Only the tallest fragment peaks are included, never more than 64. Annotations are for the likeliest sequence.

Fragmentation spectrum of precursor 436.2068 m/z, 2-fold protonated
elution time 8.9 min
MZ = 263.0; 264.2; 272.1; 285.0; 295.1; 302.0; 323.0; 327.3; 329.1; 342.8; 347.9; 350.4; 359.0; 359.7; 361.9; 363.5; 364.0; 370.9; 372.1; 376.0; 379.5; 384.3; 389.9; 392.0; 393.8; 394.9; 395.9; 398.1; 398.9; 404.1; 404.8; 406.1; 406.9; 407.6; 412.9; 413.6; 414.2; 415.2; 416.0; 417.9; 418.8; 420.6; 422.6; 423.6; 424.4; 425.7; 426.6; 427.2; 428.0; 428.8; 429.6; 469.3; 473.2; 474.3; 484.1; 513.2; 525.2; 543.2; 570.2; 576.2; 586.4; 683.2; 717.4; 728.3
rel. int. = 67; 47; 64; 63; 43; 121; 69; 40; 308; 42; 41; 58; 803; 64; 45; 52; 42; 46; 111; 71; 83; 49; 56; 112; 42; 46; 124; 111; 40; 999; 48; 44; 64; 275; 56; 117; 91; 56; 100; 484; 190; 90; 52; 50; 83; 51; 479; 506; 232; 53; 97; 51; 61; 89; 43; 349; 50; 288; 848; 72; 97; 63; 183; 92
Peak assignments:
ion	m/z
y2 +PR	272.1
y3 +G	329.1
y4 +S	416.0
y5 +P	513.2
b3 +M(+15.99)NP	359.0
b5 +PS	543.2
y4-H2O	398.1
b5-H2O	525.2
precursor-H2O^2+	427.2
Peptide: M(+15.99)NPPSGPR
Est. probability: 0.45

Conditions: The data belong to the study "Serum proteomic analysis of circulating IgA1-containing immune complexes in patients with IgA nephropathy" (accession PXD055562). In terms of species, the sample is from Homo sapiens. Enzymatic digestion was performed using trypsin. Which instrument? LTQ Orbitrap Velos. MS2 resolution: low (0.5 m/z tolerance).